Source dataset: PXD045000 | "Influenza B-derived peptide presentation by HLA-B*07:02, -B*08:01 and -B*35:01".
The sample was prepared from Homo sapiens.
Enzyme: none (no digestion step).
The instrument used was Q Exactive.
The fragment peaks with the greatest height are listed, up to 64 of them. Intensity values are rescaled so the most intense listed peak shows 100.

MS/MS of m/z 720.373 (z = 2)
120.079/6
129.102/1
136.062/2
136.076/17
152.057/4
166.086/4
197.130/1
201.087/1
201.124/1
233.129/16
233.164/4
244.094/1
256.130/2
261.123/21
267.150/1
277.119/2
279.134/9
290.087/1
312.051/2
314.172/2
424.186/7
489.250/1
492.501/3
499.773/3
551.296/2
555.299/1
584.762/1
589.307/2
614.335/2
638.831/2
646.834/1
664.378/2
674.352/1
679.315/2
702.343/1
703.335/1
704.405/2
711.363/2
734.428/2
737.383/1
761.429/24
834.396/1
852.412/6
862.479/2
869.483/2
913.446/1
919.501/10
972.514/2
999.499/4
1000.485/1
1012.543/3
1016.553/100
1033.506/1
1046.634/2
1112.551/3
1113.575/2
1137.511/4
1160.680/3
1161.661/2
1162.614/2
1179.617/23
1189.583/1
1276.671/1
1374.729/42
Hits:
#1 YPYPGTPITQRF | 99%
Modifications: none
Monoisotopic mass: 1438.7245 Da
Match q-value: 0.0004
Residues the ladder does not order: T9-R11
Assigned peaks: 166.086 = y1; 551.296 = y4; 664.378 = y5; 761.429 = y6; 862.479 = y7; 919.501 = y8; 1016.553 = y9; 1179.617 = y10; 1276.671 = y11; 261.123 = b2; 424.186 = b3; 679.315 = b6; 499.773 = y9-H2O++; 233.129 = a2; 711.363 = p-H2O++; 256.130 = int(PGT); 120.079 = imm F; 136.076 = imm Y